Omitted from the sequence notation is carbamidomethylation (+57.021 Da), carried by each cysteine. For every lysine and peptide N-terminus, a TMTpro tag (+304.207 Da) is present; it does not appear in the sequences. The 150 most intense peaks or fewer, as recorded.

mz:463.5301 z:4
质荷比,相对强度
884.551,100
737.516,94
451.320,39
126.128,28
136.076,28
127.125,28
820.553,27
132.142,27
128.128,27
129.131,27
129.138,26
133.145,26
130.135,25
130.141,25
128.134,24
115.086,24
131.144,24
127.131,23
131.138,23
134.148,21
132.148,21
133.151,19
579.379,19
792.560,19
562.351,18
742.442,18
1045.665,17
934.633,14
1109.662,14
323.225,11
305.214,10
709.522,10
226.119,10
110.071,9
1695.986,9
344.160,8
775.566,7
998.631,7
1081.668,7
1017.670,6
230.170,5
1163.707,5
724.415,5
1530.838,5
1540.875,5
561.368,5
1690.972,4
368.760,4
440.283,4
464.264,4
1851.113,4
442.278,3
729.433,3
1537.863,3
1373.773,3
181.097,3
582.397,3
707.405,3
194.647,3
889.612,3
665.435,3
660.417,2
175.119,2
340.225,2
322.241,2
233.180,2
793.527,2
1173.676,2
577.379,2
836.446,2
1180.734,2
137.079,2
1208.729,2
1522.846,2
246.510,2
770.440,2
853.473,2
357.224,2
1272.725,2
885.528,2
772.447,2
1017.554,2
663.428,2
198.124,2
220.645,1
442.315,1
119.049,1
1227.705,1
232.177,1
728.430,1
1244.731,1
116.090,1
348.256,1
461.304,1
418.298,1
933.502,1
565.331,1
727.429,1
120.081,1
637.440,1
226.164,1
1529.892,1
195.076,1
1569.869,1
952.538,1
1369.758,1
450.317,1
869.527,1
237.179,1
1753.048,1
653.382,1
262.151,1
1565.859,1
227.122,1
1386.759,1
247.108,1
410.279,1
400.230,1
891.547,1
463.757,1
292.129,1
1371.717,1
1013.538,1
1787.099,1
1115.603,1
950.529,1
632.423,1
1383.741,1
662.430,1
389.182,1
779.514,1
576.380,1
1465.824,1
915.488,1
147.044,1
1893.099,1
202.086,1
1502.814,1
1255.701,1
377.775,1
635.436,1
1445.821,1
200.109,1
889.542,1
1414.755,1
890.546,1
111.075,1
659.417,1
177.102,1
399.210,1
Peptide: KM[+15.9949]PQYQK (confident)
Modifications: oxidation on M2
Elemental formula: C65[13C]21H142N14[15N]6O21S
Calculated monoisotopic mass: 1850.0906 Da
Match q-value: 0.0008
Marked peaks:
mz,ion
126.128,tag reporter
127.125,tag reporter
127.131,tag reporter
128.128,tag reporter
128.134,tag reporter
129.131,tag reporter
129.138,tag reporter
130.135,tag reporter
130.141,tag reporter
131.138,tag reporter
131.144,tag reporter
132.142,tag reporter
132.148,tag reporter
133.145,tag reporter
133.151,tag reporter
134.148,tag reporter
136.076,immonium Y
137.079,immonium Y+i
198.124,int. PQ-CO
226.119,int. PQ
226.164,y1(2+)
227.122,int. PQ+i
292.129,int. QY
305.214,cleaved tag
389.182,int. PQY
451.320,y1
561.368,y2-H2O
562.351,y2-NH3
579.379,y2
709.522,a1
737.516,b1
742.442,y3
820.553,b2-CH4SO
853.473,y4-NH3
884.551,b2
950.529,y5-NH3
1045.665,b4-CH4SO
1081.668,a4
1109.662,b4
1208.729,b5-CH4SO
1244.731,a5
1255.701,b5-NH3
1272.725,b5

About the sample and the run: Source species: Rattus norvegicus. The digestion used trypsin. Instrument: Q Exactive HF.